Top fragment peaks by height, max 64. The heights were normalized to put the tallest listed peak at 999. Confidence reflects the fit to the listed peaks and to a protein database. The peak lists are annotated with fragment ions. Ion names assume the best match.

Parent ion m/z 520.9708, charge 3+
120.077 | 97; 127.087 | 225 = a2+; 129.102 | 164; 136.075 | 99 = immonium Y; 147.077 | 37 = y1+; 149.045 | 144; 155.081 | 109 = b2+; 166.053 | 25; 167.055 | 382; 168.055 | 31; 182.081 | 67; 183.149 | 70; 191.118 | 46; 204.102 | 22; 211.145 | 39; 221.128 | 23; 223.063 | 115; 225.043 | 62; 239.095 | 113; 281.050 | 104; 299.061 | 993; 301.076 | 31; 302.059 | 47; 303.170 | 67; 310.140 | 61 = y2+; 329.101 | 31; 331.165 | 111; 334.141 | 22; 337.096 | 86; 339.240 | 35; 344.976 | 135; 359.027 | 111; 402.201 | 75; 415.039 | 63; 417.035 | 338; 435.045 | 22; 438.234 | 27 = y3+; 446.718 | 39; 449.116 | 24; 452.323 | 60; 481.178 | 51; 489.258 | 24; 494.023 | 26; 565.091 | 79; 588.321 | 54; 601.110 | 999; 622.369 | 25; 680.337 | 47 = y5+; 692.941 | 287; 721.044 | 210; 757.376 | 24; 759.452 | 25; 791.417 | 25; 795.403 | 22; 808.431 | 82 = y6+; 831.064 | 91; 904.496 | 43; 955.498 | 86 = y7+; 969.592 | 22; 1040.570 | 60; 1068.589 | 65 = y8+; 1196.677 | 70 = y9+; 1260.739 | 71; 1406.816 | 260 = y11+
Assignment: GPPLKLFKNQKYQ
Assignment confidence: 0.99
Calculated mass: 1559.8824 Da; Mass error: +5.2 ppm; From protein: Calpain-6 (CAPN6, Q9Y6Q1); Residues: 2-14; Organism: Homo sapiens; Order not shown by the fragments: G1-P2, P3-L4, N9-Q10

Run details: Biological source: Homo sapiens. The peptides were not produced by a protease digestion step. Spectra from Q Exactive.